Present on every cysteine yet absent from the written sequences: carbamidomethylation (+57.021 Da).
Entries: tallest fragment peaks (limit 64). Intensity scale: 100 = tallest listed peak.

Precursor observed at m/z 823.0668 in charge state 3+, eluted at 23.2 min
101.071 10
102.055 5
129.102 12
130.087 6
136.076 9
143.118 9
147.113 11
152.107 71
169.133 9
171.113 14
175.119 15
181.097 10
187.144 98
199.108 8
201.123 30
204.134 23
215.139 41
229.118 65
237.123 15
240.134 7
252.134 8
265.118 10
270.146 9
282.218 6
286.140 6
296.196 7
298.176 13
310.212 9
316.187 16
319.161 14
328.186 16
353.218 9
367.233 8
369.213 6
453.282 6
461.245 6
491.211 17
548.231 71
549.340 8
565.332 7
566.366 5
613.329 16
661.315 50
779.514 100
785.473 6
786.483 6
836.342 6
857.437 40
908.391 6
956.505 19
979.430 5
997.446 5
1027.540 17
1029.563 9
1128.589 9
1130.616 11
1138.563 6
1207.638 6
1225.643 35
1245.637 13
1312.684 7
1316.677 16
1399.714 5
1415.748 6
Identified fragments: 147.113 y1 +K, 204.134 y2 +G, 319.161 y3 +D, 491.211 y5 +GD, 548.231 y6 +G, 661.315 y7 +L, 857.437 y8 +K[+68.0262], 956.505 y9 +V, 1027.540 y10 +A, 1128.589 y11 +T, 1225.643 y12 +P, 613.329 y12++, 1312.684 y13 +S, 1399.714 y14 +S, 215.139 b2 +TI, 316.187 b3 +T, 997.446 b10, 129.102 y1-H2O, 130.087 y1-NH3, 1207.638 y12-H2O, 298.176 b3-H2O, 461.245 b4-H2O, 979.430 b10-H2O, 187.144 a2, 143.118 int(AV-CO), 171.113 int(AV), 181.097 int(PT-H2O), 199.108 int(PT), 237.123 int(TY-CO), 252.134 int(PTA-H2O), 265.118 int(TY), 270.146 int(PTA), 282.218 int(K[+68.0262]L-CO), 286.140 int(SPT), 296.196 int(VK[+68.0262]), 310.212 int(K[+68.0262]L), 367.233 int(AVK[+68.0262]), 369.213 int(PTAV), 565.332 int(PTAVK[+68.0262]), 136.076 Imm-Y
Leading candidate: TITYTDSSGAASSPTAVK[+68.0262]LGGDDGK
Probability: 0.99
Other contenders: none close
Modified residues: crotonylation on K18 | Molecular formula: C104H167N27O42 | Intensity explained: 61% | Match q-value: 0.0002 | From protein: Flagellin (fliC, P04949) | Residues: 343-367 | Precursor neutral mass: 2466.179 Da

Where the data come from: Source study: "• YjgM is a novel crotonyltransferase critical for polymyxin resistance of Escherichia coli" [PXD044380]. The biological material was derived from Escherichia coli. Recorded for this sample: material: whole-cell protein; genotype: wild type; extract: crotonyl-lysine peptide enrichment. Digest: trypsin. Spectra were recorded on Q Exactive using HCD fragmentation.